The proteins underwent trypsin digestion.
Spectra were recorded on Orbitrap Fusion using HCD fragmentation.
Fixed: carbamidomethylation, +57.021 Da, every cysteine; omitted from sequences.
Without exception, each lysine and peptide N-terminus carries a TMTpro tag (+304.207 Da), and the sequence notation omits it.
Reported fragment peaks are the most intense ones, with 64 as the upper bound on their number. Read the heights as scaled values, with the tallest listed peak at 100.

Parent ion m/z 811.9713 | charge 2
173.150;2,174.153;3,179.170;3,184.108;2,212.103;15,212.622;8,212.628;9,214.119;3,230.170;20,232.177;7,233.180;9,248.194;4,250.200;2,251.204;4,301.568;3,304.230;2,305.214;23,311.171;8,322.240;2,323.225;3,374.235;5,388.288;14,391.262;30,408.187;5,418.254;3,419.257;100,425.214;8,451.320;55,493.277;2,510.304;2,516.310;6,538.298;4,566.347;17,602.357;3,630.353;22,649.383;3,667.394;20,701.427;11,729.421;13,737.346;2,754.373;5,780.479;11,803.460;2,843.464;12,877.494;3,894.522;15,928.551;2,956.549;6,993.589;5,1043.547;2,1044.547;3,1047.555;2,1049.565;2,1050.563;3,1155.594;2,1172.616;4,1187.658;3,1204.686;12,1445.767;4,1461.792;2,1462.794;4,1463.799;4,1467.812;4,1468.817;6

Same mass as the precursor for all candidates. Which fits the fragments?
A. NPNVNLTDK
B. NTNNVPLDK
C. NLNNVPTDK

Candidate A. The b and y ion matches total 14 for A, 5 for B and 7 for C.

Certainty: 0.99
Fragment ions: 451.320 y1; 566.347 y2; 667.394 y3; 780.479 y4; 894.522 y5; 993.589 y6; 1204.686 y8; 419.257 b1; 516.310 b2; 630.353 b3; 729.421 b4; 843.464 b5; 956.549 b6; 1172.616 b8; 649.383 y3-H2O; 877.494 y5-NH3; 1187.658 y8-NH3; 1155.594 b8-NH3; 391.262 a1; 602.357 a3; 701.427 a4; 928.551 a6; 803.460 precursor-NH3(2+); 184.108 internal-PN-CO; 212.103 internal-PN; 214.119 internal-NV; 311.171 internal-PNV; 425.214 internal-PNVN; 538.298 internal-PNVNL; 305.214 cleaved tag